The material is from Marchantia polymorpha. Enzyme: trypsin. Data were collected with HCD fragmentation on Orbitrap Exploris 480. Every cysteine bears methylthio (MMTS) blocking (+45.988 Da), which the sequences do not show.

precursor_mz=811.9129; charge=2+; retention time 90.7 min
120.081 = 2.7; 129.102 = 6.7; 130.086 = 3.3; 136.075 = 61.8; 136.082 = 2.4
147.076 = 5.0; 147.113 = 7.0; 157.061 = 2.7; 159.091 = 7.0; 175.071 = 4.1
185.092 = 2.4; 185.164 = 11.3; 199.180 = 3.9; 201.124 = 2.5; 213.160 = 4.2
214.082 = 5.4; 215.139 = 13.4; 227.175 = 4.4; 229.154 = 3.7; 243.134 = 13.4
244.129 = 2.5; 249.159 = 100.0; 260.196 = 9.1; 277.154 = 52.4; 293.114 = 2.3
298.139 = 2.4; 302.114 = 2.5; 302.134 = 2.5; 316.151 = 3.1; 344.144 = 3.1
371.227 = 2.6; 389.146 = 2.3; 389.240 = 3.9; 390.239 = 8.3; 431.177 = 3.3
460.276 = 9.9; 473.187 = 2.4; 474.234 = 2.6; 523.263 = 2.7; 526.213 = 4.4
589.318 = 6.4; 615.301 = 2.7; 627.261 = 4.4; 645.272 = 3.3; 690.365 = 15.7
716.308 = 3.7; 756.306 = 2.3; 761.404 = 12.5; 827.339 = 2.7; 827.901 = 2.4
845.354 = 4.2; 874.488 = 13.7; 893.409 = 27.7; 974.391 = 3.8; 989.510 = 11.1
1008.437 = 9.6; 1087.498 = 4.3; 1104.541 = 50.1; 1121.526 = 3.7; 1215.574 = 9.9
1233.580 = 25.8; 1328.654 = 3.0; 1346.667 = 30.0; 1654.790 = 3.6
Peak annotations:
249.159,a2
136.075,Y immonium
277.154,b2
1104.541,y10
1346.667,y12
1233.580,y11
690.365,y6
874.488,y8
243.134,internal LE
215.139,internal LE-CO
761.404,y7
989.510,y9
460.276,y4
1215.574,y11-H2O
260.196,y2
390.239,b3
147.113,y1
129.102,y1-H2O
589.318,y5
227.175,internal IL
389.240,y3
199.180,internal IL-CO
130.086,y1-NH3
431.177,internal TEAE
344.144,internal N(deam)DL
1328.654,y12-H2O
371.227,y3-H2O
302.134,internal ATE
473.187,internal LEN(deam)D
Matches: {"YILEN(deam)DLATEAELK": "very high"}
Modified residues: deamidation on N5
Formula: C72H115N15O27
Theoretical neutral mass: 1621.8087 Da
Precursor error: +1.6 ppm
Explained intensity: 76%
Bonds covered: 12 of 13
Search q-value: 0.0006
Residues whose order the peaks leave open: Y1-I2